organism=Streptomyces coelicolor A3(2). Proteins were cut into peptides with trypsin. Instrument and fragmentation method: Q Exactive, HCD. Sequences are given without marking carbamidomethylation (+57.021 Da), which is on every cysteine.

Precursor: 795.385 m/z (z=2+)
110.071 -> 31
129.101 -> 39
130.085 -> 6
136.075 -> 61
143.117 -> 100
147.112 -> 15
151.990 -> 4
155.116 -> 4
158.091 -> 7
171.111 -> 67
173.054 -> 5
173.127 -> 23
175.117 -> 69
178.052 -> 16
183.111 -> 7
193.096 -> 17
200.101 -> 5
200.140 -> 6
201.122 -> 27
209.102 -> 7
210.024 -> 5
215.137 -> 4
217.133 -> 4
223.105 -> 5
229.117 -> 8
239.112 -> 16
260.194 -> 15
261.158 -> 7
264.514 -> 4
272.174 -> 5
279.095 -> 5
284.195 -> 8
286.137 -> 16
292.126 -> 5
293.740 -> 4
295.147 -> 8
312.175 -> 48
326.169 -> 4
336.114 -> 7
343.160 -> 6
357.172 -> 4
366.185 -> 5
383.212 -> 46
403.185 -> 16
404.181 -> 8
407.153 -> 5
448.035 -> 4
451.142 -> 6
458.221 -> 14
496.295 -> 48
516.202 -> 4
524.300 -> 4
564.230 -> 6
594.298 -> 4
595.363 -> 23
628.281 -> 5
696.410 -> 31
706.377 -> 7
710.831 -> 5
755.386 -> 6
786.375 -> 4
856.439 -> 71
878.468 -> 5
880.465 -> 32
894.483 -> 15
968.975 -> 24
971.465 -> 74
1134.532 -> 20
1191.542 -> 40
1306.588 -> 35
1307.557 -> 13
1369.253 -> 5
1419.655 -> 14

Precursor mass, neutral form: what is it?
It is 1588.755 Da, since (m/z − 1.00728) × 2 gives that value.

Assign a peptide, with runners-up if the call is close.
AVLDGYDCTVLAHR
Confidence: 99%

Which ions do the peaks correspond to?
[(110.071, "imm. H"), (136.075, "imm. Y"), (143.117, "a2"), (158.091, "y1-NH3"), (171.111, "b2"), (173.054, "int. DG"), (173.127, "int. TV-CO"), (175.117, "y1"), (183.111, "int. TV-H2O"), (201.122, "int. TV"), (209.102, "int. AH"), (229.117, "int. LD"), (279.095, "int. YD"), (284.195, "b3"), (286.137, "int. LDG"), (295.147, "y2-NH3"), (312.175, "y2"), (336.114, "int. DGY"), (366.185, "y3-NH3"), (383.212, "y3"), (451.142, "int. DGYD"), (496.295, "y4"), (595.363, "y5"), (696.410, "y6"), (786.375, "p-H2O 2+"), (856.439, "y7"), (971.465, "y8"), (1134.532, "y9"), (1191.542, "y10"), (1419.655, "y12")]

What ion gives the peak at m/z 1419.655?
The annotation at m/z 1419.655 is y12, which stands for the last 12 residues (LDGYDCTVLAHR), charge 1+.

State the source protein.
Uncharacterized protein (SCO6019, O69849), residues 287 to 300.

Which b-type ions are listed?
b2 and b3.

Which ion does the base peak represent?
The signal at m/z 143.117 is annotated a2: the first 2 residues (AV), charge 1+, minus CO.